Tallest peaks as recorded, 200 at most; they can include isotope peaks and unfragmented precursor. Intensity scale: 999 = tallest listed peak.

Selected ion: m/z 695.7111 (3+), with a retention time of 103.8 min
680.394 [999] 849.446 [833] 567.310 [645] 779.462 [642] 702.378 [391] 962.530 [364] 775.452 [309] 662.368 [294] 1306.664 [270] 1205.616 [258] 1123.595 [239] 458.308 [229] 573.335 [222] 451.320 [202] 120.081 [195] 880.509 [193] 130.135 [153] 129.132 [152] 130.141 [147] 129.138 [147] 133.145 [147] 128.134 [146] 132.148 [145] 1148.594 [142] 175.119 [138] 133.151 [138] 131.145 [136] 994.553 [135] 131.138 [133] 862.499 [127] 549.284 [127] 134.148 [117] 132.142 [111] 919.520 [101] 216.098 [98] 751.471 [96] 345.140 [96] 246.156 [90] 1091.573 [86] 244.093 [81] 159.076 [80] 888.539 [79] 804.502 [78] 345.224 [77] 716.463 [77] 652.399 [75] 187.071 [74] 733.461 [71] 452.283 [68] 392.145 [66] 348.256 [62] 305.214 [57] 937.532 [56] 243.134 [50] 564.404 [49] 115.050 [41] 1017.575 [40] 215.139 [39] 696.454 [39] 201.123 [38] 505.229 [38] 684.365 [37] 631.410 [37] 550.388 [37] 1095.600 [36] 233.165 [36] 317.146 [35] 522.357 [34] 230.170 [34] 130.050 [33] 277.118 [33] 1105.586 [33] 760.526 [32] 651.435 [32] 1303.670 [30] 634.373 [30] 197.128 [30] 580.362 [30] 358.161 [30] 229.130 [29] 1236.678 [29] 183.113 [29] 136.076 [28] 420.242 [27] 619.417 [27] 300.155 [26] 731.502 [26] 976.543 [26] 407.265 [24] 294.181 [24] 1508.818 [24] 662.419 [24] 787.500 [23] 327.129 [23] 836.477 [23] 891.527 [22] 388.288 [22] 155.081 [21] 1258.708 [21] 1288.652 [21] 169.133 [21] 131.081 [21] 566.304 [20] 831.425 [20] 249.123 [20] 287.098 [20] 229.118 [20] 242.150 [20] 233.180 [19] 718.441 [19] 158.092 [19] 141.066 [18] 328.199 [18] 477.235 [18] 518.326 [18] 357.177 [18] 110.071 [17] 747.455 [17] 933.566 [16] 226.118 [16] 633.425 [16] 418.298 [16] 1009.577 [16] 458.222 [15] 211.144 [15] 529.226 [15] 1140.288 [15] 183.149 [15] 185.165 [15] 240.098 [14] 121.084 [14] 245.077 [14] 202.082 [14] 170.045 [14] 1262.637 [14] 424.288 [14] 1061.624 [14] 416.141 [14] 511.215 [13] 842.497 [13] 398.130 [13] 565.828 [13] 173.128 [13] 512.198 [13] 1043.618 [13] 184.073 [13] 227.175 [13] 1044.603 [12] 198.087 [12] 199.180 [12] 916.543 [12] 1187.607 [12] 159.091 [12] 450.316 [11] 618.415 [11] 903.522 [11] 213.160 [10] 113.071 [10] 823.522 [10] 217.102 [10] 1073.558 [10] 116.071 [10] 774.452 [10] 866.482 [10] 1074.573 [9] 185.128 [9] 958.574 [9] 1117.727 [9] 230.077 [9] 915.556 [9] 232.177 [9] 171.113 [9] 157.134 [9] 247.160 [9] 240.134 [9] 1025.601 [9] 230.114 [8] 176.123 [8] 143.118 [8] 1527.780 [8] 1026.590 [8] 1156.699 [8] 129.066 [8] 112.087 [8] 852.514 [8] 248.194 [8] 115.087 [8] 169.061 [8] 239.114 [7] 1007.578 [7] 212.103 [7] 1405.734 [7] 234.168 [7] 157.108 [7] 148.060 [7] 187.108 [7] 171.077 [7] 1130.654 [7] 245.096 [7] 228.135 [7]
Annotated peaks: 175.119 y1 +R | 246.156 y2 +A | 345.224 y3 +V | 458.308 y4 +I | 573.335 y5 +D | 702.378 y6 +E | 849.446 y7 +F | 962.530 y8 +L | 1091.573 y9 +E | 1148.594 y10 +G | 1205.616 y11 +G | 1306.664 y12 +T | 1405.734 y13 +V | 452.283 b1 +(+304.21)-F | 567.310 b2 +D | 680.394 b3 +L | 779.462 b4 +V | 880.509 b5 +T | 937.532 b6 +G | 994.553 b7 +G | 1123.595 b8 +E | 1236.678 b9 +L | 157.108 y1-18 | 158.092 y1-17 | 229.130 y2-17 | 328.199 y3-17 | 684.365 y6-18 | 1073.558 y9-18 | 1187.607 y11-18 | 1288.652 y12-18 | 862.499 b5-18 | 919.520 b6-18 | 976.543 b7-18 | 1105.586 b8-18 | 424.288 a1 | 652.399 a3 | 751.471 a4 | 852.514 a5 | 1095.600 a8 | 115.050 int GG | 131.081 int TG-28 | 141.066 int TG-18 | 143.118 int VA-28 | 159.076 int TG | 169.061 int GE-18 | 171.113 int VA | 173.128 int VT-28 | 183.113 int VT-18 | 185.165 int LV-28 | 187.071 int GE | 198.087 int TGG-18 | 201.123 int VT | 213.160 int LV | 215.139 int EL-28 | 216.098 int TGG | 229.118 int DL | 243.134 int EL | 244.093 int GGE | 245.077 int ED | 249.123 int FE-28 | 277.118 int FE | 300.155 int GEL | 345.140 int TGGE | 357.177 int GGEL | 358.161 int EDI | 392.145 int FED | 505.229 int LFED | 112.087 imm(R-17) | 120.081 imm(F) | 305.214 whole tag | 128.134 tag reporter | 129.132 tag reporter | 129.138 tag reporter | 130.135 tag reporter | 130.141 tag reporter | 131.138 tag reporter | 131.145 tag reporter | 132.142 tag reporter | 132.148 tag reporter | 133.145 tag reporter | 133.151 tag reporter | 134.148 tag reporter | 121.084 imm(F) iso1 | 176.123 y1 iso1 | 217.102 int TGG iso1 | 245.096 int GGE iso1 | 247.160 y2 iso1
Proposed sequence: (+304.21)-FDLVTGGELFEDIVAR
Confidence in the match: 0.99
Molecular formula: C89[13C]7H150N20[15N]2O29; Monoisotopic mass: 2084.1115 Da; Mass error: +0.0 ppm; Matched intensity: 76%; Bond coverage: 15 of 15; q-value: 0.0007; Peptide ends: one end was not made by the enzyme

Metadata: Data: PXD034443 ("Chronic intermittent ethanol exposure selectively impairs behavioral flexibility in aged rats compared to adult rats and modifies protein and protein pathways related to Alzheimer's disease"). Organism(s): Rattus norvegicus. Experimental condition: material: hippocampus; time: aged (70 weeks old at start); tmt mix: ethanol gavage and water gavage rats; fraction: 2. The proteins were cleaved with trypsin. Spectrometer: Q Exactive HF.